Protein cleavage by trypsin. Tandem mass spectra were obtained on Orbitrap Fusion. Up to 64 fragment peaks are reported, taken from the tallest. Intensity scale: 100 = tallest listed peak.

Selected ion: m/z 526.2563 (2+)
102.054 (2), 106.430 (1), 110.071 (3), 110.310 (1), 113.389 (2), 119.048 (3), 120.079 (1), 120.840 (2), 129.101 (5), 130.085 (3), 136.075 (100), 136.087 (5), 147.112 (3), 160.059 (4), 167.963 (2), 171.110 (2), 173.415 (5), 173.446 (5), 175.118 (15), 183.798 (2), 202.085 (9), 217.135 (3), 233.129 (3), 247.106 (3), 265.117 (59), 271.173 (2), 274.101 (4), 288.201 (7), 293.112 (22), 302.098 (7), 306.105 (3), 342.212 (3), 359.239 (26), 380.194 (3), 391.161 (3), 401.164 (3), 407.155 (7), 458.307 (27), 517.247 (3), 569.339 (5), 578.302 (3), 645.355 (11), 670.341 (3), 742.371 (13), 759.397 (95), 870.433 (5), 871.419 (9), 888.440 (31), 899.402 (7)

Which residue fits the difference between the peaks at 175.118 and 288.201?
The observed gap, 113.083, agrees with the residue mass of leucine or isoleucine (L/I), 113.084.

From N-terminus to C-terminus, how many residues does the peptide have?
Number of residues: 9.

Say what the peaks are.
y_1 +R 175.118 | y_2 +L 288.201 | y_7 759.397 | y_8 +E 888.440 | b_2 +YE 293.112 | y_2-NH3 271.173 | y_7-NH3 742.371 | y_8-H2O 870.433 | y_8-NH3 871.419 | a_2 265.117 | precursor-H2O^2 517.247 | immonium E 102.054 | immonium Y 136.075

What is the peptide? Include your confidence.
YEPGTSELR
Probability: 90%